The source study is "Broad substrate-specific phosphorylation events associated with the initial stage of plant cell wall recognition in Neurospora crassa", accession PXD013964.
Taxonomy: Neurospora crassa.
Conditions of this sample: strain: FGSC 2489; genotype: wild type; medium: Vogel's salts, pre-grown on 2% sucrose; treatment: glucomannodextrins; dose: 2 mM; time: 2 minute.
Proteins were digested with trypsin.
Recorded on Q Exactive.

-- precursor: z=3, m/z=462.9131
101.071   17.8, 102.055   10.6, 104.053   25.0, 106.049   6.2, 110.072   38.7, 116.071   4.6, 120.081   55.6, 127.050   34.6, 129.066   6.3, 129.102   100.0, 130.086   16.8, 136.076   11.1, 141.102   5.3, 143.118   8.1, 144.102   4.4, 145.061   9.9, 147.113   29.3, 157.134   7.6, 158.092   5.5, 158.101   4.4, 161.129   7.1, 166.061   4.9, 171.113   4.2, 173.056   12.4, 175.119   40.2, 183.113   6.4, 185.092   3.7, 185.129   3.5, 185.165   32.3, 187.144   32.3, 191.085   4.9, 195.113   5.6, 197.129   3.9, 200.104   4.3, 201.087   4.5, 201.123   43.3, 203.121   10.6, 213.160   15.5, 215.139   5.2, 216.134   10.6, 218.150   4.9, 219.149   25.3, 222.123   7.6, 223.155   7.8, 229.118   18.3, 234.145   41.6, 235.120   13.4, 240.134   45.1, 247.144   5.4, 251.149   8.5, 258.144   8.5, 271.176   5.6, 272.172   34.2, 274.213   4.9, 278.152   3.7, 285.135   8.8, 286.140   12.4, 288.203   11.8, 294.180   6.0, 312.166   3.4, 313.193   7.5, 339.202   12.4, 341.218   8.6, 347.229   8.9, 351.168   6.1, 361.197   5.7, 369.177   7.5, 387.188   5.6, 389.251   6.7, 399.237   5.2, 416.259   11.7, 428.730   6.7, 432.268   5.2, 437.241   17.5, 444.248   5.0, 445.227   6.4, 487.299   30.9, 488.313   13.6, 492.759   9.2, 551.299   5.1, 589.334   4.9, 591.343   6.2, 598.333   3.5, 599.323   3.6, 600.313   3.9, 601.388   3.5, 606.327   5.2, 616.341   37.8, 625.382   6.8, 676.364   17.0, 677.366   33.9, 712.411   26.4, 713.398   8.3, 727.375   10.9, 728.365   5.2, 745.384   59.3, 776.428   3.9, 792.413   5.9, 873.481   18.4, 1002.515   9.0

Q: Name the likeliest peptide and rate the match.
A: {"GDLVEKEEAQIR": 0.99}

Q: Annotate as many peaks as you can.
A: y1 at 175.12, y2 at 288.20, y3 at 416.26, y4 at 487.30, y5 at 616.34, y6 at 745.38, y7 at 873.48, y7(2+) at 437.24, y8 at 1002.52, y9(2+) at 551.30, b2 at 173.06, b3 at 286.14, y1-NH3 at 158.09, y2-NH3 at 271.18, y3-NH3 at 399.24, y5-H2O at 598.33, y6-H2O at 727.38, y7-NH3(2+) at 428.73, y8-H2O(2+) at 492.76, a2 at 145.06, a3 at 258.14, EKE-H2O internal at 369.18, EKE internal at 387.19, imm Q at 101.07, imm E at 102.06

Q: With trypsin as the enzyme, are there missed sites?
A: n = 1; after K6.

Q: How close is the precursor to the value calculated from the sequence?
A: Expected m/z 462.9123; deviation +1.7 ppm.

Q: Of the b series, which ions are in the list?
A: b2 and b3.

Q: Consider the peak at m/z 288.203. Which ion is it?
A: The peak at m/z 288.203 belongs to y2, i.e. the last 2 residues (IR), charge 1+.